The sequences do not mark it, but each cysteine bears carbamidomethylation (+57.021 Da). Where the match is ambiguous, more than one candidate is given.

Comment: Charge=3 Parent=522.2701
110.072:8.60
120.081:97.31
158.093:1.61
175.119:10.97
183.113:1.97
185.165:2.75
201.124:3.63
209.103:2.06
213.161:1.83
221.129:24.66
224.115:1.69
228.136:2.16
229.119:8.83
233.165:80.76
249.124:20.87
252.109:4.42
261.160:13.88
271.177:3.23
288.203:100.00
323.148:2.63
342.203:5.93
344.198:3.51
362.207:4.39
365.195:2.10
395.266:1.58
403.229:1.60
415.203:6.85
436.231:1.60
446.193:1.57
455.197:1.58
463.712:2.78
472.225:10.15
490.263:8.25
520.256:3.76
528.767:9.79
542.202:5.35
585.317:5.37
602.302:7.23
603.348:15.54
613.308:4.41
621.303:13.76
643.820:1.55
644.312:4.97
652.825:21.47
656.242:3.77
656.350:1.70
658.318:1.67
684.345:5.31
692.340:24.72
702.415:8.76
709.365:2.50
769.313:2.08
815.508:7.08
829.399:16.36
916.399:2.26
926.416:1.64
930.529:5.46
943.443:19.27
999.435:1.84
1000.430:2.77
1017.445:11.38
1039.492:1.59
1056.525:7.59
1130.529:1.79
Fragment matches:
  110.072 H immonium
  120.081 F immonium
  158.093 y1-NH3
  175.119 y1
  201.124 int. DI-CO
  209.103 int. HA
  221.129 int. TF-CO
  224.115 int. NH-CO
  228.136 int. IN
  229.119 int. DI
  233.165 a2
  249.124 int. TF
  252.109 int. NH
  261.160 b2
  271.177 y2-NH3
  288.203 y2
  323.148 int. NHA
  344.198 b3-H2O
  362.207 b3
  365.195 int. INH
  403.229 y3
  415.203 y7^2+
  436.231 int. INHA
  463.712 y8-NH3^2+
  472.225 y8^2+
  490.263 y4
  520.256 y9-NH3^2+
  528.767 y9^2+
  602.302 y10^2+
  621.303 y5
  643.820 y11-H2O^2+
  644.312 y11-NH3^2+
  652.825 y11^2+
  692.340 y6
  709.365 y12^2+
  829.399 y7
  926.416 y8-NH3
  943.443 y8
  1039.492 y9-NH3
  1056.525 y9
Matches:
1) FITFINHAMSDIR (almost certain, 99%)
PTMs: none | Calculated mass: 1563.7868 Da | Intensity explained: 84% | Neutral mass: 1563.788 Da | Order taken from the database: none

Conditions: This sample is of Photorhabdus laumondii origin. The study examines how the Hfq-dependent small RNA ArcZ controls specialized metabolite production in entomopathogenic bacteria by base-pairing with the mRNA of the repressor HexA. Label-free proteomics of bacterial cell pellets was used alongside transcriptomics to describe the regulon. The protein sample was treated with trypsin for digestion. Instrument: Q Exactive.